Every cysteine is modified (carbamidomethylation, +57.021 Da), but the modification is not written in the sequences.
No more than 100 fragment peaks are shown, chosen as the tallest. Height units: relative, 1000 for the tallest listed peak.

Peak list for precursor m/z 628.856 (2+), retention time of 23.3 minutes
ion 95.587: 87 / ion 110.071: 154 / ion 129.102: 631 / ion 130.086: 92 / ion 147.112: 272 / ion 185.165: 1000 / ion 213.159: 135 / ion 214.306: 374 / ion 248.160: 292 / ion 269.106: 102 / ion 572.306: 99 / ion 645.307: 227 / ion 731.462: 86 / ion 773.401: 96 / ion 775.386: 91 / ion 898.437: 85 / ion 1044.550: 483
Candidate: LVSAIKHMETK - confident, 99%
Modifications: none
Molecular formula: C55H97N15O16S
Matched intensity: 85%
Backbone bonds with an ion: 6 of 10
From protein: Arginine kinase (DPMN_045310, A0A9D4I1A3)
Residues: 299-309
Order not shown by the fragments: S3-I5, H7-E9
Assignments: y1 147.112, y2 248.160, y5 645.307, y6 773.401, y9 1044.550, y10^2 572.306, b2 213.159, y1-H2O 129.102, y1-NH3 130.086, b7-H2O 731.462, a2 185.165, internal-HM 269.106, H immonium 110.071

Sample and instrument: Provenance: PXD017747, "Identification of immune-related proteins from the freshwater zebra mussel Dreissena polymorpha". The sample was taken from Dreissena polymorpha. Cleavage enzyme: trypsin. Instrument used: Q Exactive HF.